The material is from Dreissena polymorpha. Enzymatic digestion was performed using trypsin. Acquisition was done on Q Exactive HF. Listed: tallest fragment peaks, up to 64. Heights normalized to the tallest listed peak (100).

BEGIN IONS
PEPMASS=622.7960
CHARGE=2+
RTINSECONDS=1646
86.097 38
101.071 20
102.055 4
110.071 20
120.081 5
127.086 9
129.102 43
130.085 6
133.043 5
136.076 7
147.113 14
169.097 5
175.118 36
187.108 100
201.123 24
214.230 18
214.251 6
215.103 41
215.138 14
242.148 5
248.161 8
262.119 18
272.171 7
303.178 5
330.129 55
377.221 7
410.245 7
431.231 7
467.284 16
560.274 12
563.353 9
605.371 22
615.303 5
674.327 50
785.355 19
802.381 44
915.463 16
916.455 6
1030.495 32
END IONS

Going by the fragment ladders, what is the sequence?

Precursor m/z 622.7960 at 2+ works out to 1243.577 Da neutral mass.

y ladder, starting at 19.018 for water plus a proton, read from the C-terminus:
y1 175.118: +156.100 = R
y2 303.178: +128.060 = Q
y3 431.231: +128.053 = Q
y4 560.274: +129.043 = E
y5 674.327: +114.053 = N
y6 802.381: +128.054 = Q
y7 915.463: +113.082 = L/I
y8 1030.495: +115.032 = D
Difference between MH+ and the last y ion: 214.09 = maybe D + V; order not shown

From the N-terminus, the b series, with one proton (1.007) as its origin:
b2 215.103: +214.096 = maybe D + V; order not shown
b3 330.129: +115.026 = D

From these steps alone: [gap 214.096]DLQNEQQR. Each L may be isoleucine.

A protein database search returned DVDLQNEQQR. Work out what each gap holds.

214.096: DV, 214.095 by calculation
Total: 1243.579 Da calculated, 1243.577 Da from the precursor.

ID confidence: 0.99
Assignments: {"y1": 175.118, "y2": 303.178, "y3": 431.231, "y4": 560.274, "y5": 674.327, "y6": 802.381, "y7": 915.463, "y8": 1030.495, "b2": 215.103, "b3": 330.129, "y6-NH3": 785.355, "a2": 187.108, "int(LQ)": 242.148, "Imm-L/I": 86.097, "Imm-Q": 101.071, "Imm-E": 102.055}